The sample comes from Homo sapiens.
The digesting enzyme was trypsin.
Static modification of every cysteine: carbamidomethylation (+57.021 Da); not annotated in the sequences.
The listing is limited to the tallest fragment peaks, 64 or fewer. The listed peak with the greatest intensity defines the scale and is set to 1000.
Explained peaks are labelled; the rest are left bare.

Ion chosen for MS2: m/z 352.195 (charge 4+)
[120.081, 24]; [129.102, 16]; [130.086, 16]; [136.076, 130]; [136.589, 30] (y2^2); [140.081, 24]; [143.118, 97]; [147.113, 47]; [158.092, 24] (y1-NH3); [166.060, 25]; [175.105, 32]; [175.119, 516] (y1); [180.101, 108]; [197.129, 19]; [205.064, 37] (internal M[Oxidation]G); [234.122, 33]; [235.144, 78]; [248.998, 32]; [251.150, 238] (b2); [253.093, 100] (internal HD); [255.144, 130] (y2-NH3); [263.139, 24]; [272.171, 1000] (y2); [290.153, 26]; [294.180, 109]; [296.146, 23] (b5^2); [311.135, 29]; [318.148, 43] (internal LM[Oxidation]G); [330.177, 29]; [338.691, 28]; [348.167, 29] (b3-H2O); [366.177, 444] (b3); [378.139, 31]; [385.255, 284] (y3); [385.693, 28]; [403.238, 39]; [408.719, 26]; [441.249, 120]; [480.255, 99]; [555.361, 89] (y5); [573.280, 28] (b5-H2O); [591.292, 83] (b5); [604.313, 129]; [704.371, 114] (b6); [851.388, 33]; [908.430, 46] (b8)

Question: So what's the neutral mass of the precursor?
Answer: The value is 1404.751 Da, the product of (m/z − 1.00728) and 4.

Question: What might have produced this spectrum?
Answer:
- LHDPQLM[Oxidation]GIIPR - 99%

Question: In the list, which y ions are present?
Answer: y1, y2, y3 and y5.

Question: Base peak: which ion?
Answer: The peak at m/z 272.171 belongs to y2, i.e. the last 2 residues (PR), charge 1+.

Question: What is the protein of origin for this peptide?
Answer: Kinesin heavy chain isoform 5A (KIF5A, Q12840), residues 100 to 111 (other genes whose proteins hold it: 1).

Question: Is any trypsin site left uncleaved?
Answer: None present.